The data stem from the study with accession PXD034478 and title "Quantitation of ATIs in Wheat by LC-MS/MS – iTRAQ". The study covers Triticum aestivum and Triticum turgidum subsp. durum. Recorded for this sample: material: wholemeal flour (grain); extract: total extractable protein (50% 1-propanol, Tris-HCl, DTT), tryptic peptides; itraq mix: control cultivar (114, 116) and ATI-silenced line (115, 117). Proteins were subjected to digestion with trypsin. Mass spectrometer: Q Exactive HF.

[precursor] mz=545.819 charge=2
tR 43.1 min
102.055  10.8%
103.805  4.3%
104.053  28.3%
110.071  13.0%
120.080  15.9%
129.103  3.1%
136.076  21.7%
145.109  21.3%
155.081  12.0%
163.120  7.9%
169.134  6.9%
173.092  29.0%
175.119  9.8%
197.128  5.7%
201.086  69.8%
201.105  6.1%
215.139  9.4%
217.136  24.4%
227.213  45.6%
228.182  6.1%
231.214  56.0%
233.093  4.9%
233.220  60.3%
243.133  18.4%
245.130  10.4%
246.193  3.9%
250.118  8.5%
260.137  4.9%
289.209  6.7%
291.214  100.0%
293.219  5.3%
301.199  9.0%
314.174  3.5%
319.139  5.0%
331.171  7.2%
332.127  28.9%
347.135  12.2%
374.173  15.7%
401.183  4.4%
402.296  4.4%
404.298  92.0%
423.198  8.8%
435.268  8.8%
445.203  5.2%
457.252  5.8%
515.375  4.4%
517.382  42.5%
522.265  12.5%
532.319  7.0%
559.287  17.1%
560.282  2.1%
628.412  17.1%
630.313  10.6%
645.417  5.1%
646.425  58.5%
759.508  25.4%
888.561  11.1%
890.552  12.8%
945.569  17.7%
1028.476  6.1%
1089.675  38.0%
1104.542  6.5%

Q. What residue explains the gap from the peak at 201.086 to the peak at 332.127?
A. A difference of 131.041 is observed; it matches methionine (M), residue mass 131.040.

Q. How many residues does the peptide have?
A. The peptide has 8 residues.

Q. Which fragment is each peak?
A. 291.214 = y1, 404.298 = y2, 517.382 = y3, 646.425 = y4, 759.508 = y5, 890.552 = y6, 201.086 = b2, 332.127 = b3, 628.412 = y4-18, 173.092 = a2, 215.139 = internal-LE-28, 217.136 = internal-ML-28, 243.133 = internal-LE, 245.130 = internal-ML, 374.173 = internal-EML, 102.055 = imm. E, 104.053 = imm. M, 145.109 = intact tag

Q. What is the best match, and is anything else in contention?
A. AEMLEILK[iTRAQ4plex]
Confidence: high, 99%
Alternatives: none

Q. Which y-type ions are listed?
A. y1, y2, y3, y4, y5 and y6.

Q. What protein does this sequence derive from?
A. Glutathione S-transferase (TRITD_5Bv1G211470, A0A9R0XJ90, Triticum turgidum), residues 129 to 136; it is shared, with other genes numbering 3.

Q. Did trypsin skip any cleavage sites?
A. It has none.